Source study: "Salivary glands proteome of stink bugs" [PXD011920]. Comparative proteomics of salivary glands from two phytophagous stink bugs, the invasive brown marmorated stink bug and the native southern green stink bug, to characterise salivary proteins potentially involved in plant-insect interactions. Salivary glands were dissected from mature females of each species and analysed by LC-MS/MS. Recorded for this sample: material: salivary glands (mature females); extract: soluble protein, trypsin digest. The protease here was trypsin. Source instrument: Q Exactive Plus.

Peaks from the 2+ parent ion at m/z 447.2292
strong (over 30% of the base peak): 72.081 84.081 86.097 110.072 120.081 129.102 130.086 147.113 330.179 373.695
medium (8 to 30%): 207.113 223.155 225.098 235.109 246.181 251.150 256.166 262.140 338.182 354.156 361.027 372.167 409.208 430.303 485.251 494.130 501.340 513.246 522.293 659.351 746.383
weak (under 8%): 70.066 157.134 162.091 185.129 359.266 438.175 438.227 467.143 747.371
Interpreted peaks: y1+ = 147.113, y2+ = 262.140, y3+ = 409.208, y4+ = 522.293, y5+ = 659.351, y5++ = 330.179, y6+ = 746.383, y6++ = 373.695, b2+ = 235.109, b3+ = 372.167, b4+ = 485.251, y1-H2O+ = 129.102, y1-NH3+ = 130.086, b3-H2O+ = 354.156, a2+ = 207.113, prec-H2O++ = 438.227, internal HI-CO = 223.155, internal SH = 225.098, internal HI = 251.150, internal SHI = 338.182, internal HIFD = 513.246, imm. K-NH3 = 84.081, imm. L/I = 86.097, imm. H = 110.072, imm. F = 120.081
Best candidate: FSHIFDK
Certainty: 99%
Close rivals: -
PTMs: none
Molecular formula: C43H60N10O11
Precursor error: -0.5 ppm
Matched intensity: 80%
Backbone bonds with an ion: 6 of 6
Precursor neutral mass: 892.444 Da
Residues the ladder does not order: none